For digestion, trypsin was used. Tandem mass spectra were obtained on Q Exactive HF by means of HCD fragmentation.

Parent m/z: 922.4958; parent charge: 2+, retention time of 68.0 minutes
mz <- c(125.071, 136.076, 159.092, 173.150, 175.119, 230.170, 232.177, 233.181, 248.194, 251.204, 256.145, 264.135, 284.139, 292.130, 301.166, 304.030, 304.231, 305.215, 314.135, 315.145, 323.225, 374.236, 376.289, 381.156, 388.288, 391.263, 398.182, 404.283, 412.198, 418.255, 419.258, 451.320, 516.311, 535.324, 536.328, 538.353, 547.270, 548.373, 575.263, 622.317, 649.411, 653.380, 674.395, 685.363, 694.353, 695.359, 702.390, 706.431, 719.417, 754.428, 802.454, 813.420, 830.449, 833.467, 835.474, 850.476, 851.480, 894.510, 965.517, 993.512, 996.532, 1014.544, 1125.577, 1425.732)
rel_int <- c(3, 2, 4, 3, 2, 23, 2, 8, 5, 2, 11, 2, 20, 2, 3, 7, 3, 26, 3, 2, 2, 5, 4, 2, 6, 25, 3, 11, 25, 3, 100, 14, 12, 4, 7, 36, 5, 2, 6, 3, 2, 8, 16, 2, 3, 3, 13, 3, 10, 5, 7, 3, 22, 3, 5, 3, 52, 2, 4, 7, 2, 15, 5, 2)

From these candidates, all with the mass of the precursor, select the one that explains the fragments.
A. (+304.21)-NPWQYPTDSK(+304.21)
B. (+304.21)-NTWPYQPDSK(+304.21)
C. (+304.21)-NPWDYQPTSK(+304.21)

Best fit: A

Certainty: 99%
Marked peaks: 451.320 y(1), 538.353 y(2), 653.380 y(3), 754.428 y(4), 851.480 y(5), 1014.544 y(6), 1425.732 y(9), 419.258 b(1), 516.311 b(2), 702.390 b(3), 830.449 b(4), 993.512 b(5), 833.467 y(5)-18, 996.532 y(6)-18, 1125.577 y(7)-17, 685.363 b(3)-17, 813.420 b(4)-17, 391.263 a(1), 674.395 a(3), 802.454 a(4), 965.517 a(5), 256.145 internal-PW-28, 264.135 internal-QY-28, 284.139 internal-PW, 292.130 internal-QY, 314.135 internal-PTD, 315.145 internal-WQ, 412.198 internal-PWQ, 575.263 internal-PWQY, 136.076 imm Y, 159.092 imm W, 305.215 tag ion